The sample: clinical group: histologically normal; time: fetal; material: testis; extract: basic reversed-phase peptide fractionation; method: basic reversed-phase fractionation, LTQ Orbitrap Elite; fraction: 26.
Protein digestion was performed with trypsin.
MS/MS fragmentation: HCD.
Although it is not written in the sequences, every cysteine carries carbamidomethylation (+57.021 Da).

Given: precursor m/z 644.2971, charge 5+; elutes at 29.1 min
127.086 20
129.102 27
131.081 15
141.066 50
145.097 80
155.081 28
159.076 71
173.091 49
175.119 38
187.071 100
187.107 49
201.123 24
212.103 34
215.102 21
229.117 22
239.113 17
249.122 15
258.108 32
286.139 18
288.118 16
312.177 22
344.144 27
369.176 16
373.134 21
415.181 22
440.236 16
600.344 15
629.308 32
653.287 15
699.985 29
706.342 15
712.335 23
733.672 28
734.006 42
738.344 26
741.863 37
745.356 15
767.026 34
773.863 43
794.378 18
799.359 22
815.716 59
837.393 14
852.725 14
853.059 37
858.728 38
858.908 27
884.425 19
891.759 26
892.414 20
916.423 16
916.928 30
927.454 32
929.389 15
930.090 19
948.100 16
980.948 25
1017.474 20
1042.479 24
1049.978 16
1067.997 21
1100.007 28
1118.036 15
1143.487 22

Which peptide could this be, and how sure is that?
* ATGEADVEFVTHEDAVAAM[+15.9949]SKDKNNMQHR (prob. 0.99)

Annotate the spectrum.
* 131.081 = int. TG-28
* 141.066 = int. TG-18
* 145.097 = a2
* 155.081 = b2-18
* 159.076 = int. TG
* 173.091 = b2
* 175.119 = y1
* 187.071 = int. GE
* 187.107 = int. DV-28
* 201.123 = int. VT
* 212.103 = b3-18
* 215.102 = int. DV
* 229.117 = int. VE
* 239.113 = int. TH
* 258.108 = int. GEA
* 286.139 = y4(2+)
* 288.118 = int. TGE
* 312.177 = y2
* 344.144 = int. DVE
* 373.134 = int. GEAD
* 415.181 = int. EADV
* 440.236 = y3
* 629.308 = y10(2+)
* 699.985 = y18(3+)
* 706.342 = y12-64(2+)
* 733.672 = y19(3+)
* 734.006 = y19(3+) 13C
* 738.344 = y12(2+)
* 741.863 = y13-64(2+)
* 773.863 = y13(2+)
* 799.359 = y6
* 815.716 = y21(3+)
* 858.728 = y22(3+)
* 858.908 = y15(2+)
* 884.425 = y16-64(2+)
* 891.759 = y23(3+)
* 916.423 = y16(2+)
* 916.928 = y16(2+) 13C
* 927.454 = y7
* 930.090 = y24(3+)
* 1042.479 = y8
* 1067.997 = y19-64(2+)
* 1100.007 = y19(2+)

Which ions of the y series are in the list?
y1, y2, y3, y4, y6, y7, y8, y10, y12, y13, y15, y16, y18, y19, y21, y22, y23 and y24.

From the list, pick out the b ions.
b2.